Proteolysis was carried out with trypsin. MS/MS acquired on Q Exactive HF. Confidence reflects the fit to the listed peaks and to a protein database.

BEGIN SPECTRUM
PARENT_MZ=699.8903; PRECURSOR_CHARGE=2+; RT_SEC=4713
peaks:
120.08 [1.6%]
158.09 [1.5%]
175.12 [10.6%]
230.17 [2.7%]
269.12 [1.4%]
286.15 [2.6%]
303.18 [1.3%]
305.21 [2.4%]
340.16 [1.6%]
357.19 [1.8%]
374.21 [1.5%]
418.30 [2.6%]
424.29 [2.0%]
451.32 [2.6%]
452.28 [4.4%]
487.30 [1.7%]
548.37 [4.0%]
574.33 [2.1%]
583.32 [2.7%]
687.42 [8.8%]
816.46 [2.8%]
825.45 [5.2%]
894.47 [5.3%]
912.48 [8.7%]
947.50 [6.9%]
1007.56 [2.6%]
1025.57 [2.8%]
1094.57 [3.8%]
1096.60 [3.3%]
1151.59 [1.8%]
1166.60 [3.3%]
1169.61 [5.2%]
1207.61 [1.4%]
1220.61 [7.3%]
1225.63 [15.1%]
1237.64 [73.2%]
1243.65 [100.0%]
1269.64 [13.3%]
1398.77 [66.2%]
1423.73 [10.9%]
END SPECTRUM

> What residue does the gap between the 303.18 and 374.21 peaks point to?
Measured gap 71.03 versus residue mass 71.04: a match to alanine (A).

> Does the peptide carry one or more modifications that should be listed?
Yes, namely a TMTpro tag on the N-terminus.

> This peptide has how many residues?
9 residues.

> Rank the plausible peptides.
[TMTpro]-FMELSLAQR - high, 99%

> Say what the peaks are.
precursor	1398.77
y1	175.12
y6	687.42
b5	912.48
y8	947.50
b5-H2O	894.47
b4	825.45
b1	452.28
b7	1096.60
y7	816.46
b6	1025.57
b2	583.32
b6-H2O	1007.56
y2-NH3	286.15
whole tag	305.21
y5	574.33
a1	424.29
y3-NH3	357.19
y4	487.30
imm. F	120.08
y1-NH3	158.09
y3	374.21
y2	303.18

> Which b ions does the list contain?
b1, b2, b4, b5, b6 and b7.

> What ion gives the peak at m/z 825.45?
The peak at m/z 825.45 is b4: the first 4 residues (FMEL), charge 1+.

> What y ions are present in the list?
y1, y2, y3, y4, y5, y6, y7 and y8.